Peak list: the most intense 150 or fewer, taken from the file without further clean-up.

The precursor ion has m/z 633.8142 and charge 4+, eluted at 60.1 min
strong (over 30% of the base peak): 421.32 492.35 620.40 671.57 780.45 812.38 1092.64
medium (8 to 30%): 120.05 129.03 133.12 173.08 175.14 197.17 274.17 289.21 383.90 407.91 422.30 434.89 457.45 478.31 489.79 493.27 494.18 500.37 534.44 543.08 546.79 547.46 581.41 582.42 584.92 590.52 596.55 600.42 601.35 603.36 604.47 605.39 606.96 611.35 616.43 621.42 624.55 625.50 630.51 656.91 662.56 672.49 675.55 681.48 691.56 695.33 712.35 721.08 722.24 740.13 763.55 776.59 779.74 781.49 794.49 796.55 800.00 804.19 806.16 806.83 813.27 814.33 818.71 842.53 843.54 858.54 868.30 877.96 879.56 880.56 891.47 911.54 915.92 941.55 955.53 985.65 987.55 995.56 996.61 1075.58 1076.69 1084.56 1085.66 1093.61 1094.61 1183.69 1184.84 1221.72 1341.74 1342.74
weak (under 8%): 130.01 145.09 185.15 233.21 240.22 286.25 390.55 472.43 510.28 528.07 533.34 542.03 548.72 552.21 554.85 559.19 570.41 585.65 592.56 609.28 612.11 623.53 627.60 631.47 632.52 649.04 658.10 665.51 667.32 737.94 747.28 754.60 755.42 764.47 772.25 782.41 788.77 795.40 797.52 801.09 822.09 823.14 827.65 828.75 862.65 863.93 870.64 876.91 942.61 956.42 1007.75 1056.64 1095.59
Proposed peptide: VPYRDYFLEKEPSQC[Carbamidomethyl]QAFVR 99%
PTMs: carbamidomethylation on C15; Mass error: +0.4 ppm; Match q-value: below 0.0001; Protein's organism: Toxoplasma gondii; Order not fixed by the main ion series: V1-P2, Y3-Y6, S13-Q14
Peak assignments:
mz,ion
120.05,imm(F)
175.14,y1
197.17,b2
274.17,y2
421.32,y3
422.30,y3 iso1
492.35,y4
493.27,y4 iso1
603.36,y5-NH3 or a5
611.35,y10++
620.40,y5
621.42,y5 iso1
675.55,y11++
721.08,b11++
740.13,y12++
780.45,y6
781.49,y6 iso1
794.49,b6
795.40,b6 iso1
796.55,y13++
876.91,b14++
891.47,y7-NH3
941.55,b7
942.61,b7 iso1
995.56,y8
996.61,y8 iso1
1056.64,b17++
1075.58,y9-NH3
1076.69,y9-NH3 iso1
1092.64,y9
1093.61,y9 iso1
1183.69,b9
1184.84,b9 iso1

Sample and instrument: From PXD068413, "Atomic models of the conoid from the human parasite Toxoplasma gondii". Material from Toxoplasma gondii was analysed. enzyme=trypsin. Spectrometer: Orbitrap Eclipse. Fragment tolerance: 0.5 m/z.